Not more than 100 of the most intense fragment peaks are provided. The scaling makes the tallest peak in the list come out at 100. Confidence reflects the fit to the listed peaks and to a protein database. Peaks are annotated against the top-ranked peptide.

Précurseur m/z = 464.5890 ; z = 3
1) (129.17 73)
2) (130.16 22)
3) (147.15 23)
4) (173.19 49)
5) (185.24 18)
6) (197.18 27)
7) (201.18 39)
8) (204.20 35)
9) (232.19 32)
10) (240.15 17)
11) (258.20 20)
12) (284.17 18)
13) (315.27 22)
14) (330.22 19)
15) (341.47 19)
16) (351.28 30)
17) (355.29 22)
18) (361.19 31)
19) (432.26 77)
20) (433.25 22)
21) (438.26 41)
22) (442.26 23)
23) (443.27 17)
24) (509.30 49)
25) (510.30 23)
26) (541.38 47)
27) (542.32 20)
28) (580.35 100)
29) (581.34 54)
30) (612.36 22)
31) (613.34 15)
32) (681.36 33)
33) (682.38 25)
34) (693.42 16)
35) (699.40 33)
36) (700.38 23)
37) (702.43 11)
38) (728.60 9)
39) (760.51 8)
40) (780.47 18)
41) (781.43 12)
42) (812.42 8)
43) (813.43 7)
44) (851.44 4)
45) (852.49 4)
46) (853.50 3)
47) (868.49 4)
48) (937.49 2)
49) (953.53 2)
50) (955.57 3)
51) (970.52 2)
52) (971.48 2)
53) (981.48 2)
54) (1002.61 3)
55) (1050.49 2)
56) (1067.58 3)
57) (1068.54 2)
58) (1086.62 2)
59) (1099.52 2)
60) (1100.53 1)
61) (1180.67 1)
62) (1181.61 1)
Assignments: 129.17 [y(1)-H2O+], 147.15 [y(1)+], 204.20 [y(2)+], 240.15 [b(2)-H2O+], 258.20 [b(2)+], 351.28 [y(3)+], 355.29 [b(3)+], 438.26 [y(4)+], 442.26 [b(4)+ or b(9)++], 509.30 [y(5)+], 510.30 [y(5)+ isotope], 541.38 [b(5)+], 542.32 [b(5)+ isotope], 580.35 [y(6)+], 612.36 [b(6)+], 681.36 [b(7)-H2O+], 693.42 [y(7)+], 699.40 [b(7)+], 780.47 [y(8)+], 812.42 [b(8)+], 851.44 [y(9)+], 937.49 [b(10)-NH3+]
Sequence: KEPSVASIAASFGK - 99%
Modified residues: none
Matched intensity: 52%
Bond coverage: 11 of 13
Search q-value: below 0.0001
Observed mass: 1390.745 Da

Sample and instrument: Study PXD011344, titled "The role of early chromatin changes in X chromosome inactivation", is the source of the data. Sampled organism(s): Mus musculus. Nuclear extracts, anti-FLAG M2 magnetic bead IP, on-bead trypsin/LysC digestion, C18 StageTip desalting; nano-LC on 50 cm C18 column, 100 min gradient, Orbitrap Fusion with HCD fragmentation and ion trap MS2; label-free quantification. Conditions of this sample: strain: TX1072 female embryonic stem cell line or derived clone; material: embryonic stem cell nuclear extract; extract: anti-FLAG immunoprecipitation, on-bead digest. Enzyme: trypsin. Spectra were acquired by HCD fragmentation; the instrument was Orbitrap Fusion. MS2 resolution: low (0.5 m/z tolerance).